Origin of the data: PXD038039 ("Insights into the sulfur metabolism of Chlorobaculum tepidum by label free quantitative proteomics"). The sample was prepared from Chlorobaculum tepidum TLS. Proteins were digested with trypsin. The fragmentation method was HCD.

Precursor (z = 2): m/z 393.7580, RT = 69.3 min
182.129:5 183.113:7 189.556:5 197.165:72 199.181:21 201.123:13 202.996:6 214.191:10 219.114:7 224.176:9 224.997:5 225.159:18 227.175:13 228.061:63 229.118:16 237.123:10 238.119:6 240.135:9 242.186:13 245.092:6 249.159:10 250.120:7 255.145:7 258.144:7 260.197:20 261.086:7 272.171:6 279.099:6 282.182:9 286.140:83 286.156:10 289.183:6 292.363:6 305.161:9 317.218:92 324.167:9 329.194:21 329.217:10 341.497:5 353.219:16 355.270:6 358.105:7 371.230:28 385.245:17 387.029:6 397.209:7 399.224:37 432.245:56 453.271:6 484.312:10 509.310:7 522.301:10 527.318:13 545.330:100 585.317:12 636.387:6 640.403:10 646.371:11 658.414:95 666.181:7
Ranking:
1) KIIDGLK	0.99
Formula: C36H67N9O10; Monoisotopic mass: 785.5011 Da; Precursor error: +0.5 ppm; Intensity explained: 59%; Species: Chlorobaculum tepidum; Stretches of unproven order: none
Peak assignments:
545.330 → y5
658.414 → y6
317.218 → y3
286.140 → int IDG
432.245 → y4
399.224 → int IIDG
199.181 → int II-CO
260.197 → y2
225.159 → b2-NH3
385.245 → precursor-NH3++
229.118 → int ID
527.318 → b5
227.175 → int II
242.186 → b2
201.123 → int ID-CO
640.403 → b6
214.191 → a2
224.176 → b2-H2O
509.310 → b5-H2O
453.271 → b4-NH3
355.270 → b3